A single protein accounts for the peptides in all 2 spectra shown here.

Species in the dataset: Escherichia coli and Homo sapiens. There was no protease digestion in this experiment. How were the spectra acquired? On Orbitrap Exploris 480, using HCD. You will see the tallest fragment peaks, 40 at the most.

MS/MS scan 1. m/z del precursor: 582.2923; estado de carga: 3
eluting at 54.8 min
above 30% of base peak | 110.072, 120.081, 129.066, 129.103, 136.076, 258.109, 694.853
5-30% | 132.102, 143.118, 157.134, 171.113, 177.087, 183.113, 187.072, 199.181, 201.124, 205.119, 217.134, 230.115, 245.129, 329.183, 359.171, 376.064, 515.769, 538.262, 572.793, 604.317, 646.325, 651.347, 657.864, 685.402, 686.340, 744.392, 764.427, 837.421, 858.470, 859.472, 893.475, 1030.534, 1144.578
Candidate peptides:
1. AGEVPFNHEILREAY, probability 99%
Assignments:
immonium H	110.07
immonium F	120.08
b2+	129.07
immonium Y	136.08
int. GE	187.07
int. PF-CO	217.13
a3+	230.12
int. PF	245.13
b3+	258.11
int. PFN	359.17
y8++	515.77
y4+	538.26
y9++	572.79
b11++	604.32
y10++	646.33
y5+	651.35
y11-NH3++	686.34
y11++	694.85
y12++	744.39
y6+	764.43
y14++	837.42
y7+	893.48
y8+	1030.53
y9+	1144.58

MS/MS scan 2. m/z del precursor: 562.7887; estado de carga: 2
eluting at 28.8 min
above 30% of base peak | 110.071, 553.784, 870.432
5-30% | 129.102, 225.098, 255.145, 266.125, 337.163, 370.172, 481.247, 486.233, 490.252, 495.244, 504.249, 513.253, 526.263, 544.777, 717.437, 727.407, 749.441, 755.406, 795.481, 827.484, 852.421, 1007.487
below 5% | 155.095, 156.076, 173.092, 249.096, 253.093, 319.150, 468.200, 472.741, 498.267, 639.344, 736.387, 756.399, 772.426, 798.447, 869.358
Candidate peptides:
1. EAERIGVDHV, probability 99%
Assignments:
immonium H	110.07
a2+	173.09
int. DH-CO	225.10
int. DH	253.09
y2+	255.15
y3+	370.17
b4+	486.23
b9-H2O++	495.24
y9++	498.27
b9++	504.25
y5+	526.26
precursor-H2O++	553.78
y6+	639.34
a7+	727.41
b7+	755.41
b8-H2O+	852.42
b8+	870.43
b9+	1007.49

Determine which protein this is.
COP9 signalosome complex subunit 6 (COPS6, Q7L5N1, Homo sapiens).

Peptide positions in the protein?
EAERIGVDHV (194-203), AGEVPFNHEILREAY (247-261).

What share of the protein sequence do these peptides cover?
25 of its 327 residues (8%).